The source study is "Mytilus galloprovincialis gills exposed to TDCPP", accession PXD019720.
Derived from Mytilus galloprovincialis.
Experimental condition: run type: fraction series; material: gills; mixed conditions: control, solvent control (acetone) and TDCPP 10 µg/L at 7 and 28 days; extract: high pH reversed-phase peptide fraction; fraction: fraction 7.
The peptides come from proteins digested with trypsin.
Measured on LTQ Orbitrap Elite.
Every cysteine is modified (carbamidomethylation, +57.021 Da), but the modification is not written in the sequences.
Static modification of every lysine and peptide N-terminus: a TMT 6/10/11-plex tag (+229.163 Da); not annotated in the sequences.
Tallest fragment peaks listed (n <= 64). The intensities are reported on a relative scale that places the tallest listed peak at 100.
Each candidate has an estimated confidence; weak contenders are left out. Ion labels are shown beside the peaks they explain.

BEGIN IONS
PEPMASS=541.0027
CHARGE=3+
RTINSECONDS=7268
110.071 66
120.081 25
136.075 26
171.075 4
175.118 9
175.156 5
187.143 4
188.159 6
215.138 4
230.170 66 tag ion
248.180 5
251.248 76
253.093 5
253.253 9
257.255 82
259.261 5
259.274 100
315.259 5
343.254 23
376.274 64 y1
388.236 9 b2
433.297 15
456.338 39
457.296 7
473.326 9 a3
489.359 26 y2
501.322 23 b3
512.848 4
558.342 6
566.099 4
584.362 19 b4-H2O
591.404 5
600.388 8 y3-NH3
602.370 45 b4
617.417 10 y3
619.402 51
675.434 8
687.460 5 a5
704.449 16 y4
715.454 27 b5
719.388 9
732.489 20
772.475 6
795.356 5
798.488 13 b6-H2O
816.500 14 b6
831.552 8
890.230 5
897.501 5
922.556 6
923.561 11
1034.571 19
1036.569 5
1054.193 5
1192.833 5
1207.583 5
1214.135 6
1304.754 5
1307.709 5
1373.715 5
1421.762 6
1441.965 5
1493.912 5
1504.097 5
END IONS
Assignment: GTLTLTTSQLK (near certain, 99%)
Modifications: only the fixed ones | Error: -0.1 ppm | Share of listed intensity explained: 32% | Bonds covered: 9 of 10 | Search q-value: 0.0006 | Observed mass: 1619.986 Da